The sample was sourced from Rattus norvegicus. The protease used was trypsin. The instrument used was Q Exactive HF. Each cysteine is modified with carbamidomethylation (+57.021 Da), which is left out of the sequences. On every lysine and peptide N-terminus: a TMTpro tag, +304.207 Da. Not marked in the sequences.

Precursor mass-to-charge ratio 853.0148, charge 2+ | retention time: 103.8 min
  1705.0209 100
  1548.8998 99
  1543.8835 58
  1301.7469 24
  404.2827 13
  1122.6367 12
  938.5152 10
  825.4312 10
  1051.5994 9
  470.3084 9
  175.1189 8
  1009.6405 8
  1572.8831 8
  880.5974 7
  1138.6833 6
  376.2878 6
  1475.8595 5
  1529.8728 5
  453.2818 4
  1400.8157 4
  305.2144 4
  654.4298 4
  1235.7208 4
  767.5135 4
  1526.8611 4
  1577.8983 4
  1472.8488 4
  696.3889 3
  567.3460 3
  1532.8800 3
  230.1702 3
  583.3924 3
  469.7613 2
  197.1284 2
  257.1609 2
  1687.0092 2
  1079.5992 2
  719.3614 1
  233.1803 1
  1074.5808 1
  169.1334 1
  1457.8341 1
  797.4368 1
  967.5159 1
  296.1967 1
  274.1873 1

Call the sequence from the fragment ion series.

Since the precursor at m/z 853.0148 has charge 2+, its neutral mass is 1704.015 Da.

y series, C-terminal end first, starting from the mass of water plus a proton (19.018):
y1 175.1189: +156.1011 = R
y2 274.1873: +99.0684 = V
y4 470.3084: +196.1211 = a gap that fits P + V (order open)
y5 583.3924: +113.0840 = L/I
y6 654.4298: +71.0374 = A
y7 767.5135: +113.0837 = L/I
y8 880.5974: +113.0839 = L/I
y9 1009.6405: +129.0431 = E
y10 1138.6833: +129.0428 = E
y11 1301.7469: +163.0636 = Y
How far from the last y ion to MH+? 403.28 = V with the terminal +304.21

Take a proton (1.007) as the start and read the b series from the N-terminus:
b1 404.2827: +403.2754 = V with the terminal +304.21
b2 567.3460: +163.0633 = Y
b3 696.3889: +129.0429 = E
b4 825.4312: +129.0423 = E
b5 938.5152: +113.0840 = L/I
b6 1051.5994: +113.0842 = L/I
b7 1122.6367: +71.0373 = A
b8 1235.7208: +113.0841 = L/I

From these steps alone: VYEELLAL[196.1211]VR. Read L as L or I.

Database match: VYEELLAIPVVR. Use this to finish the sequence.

Gap 196.1211 -> PV (196.121)
Total: 1704.015 Da calculated, 1704.015 Da from the precursor.

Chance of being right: 0.99
What each peak is:
- precursor, 1705.0209
- y11, 1301.7469
- b1, 404.2827
- b7, 1122.6367
- b5, 938.5152
- b4, 825.4312
- b6, 1051.5994
- y4, 470.3084
- y1, 175.1189
- y9, 1009.6405
- y8, 880.5974
- y10, 1138.6833
- a1, 376.2878
- y4-NH3, 453.2818
- cleaved tag, 305.2144
- y6, 654.4298
- b8, 1235.7208
- y7, 767.5135
- b3, 696.3889
- b2, 567.3460
- y5, 583.3924
- y2-NH3, 257.1609
- a4, 797.4368
- internal PVV, 296.1967
- y2, 274.1873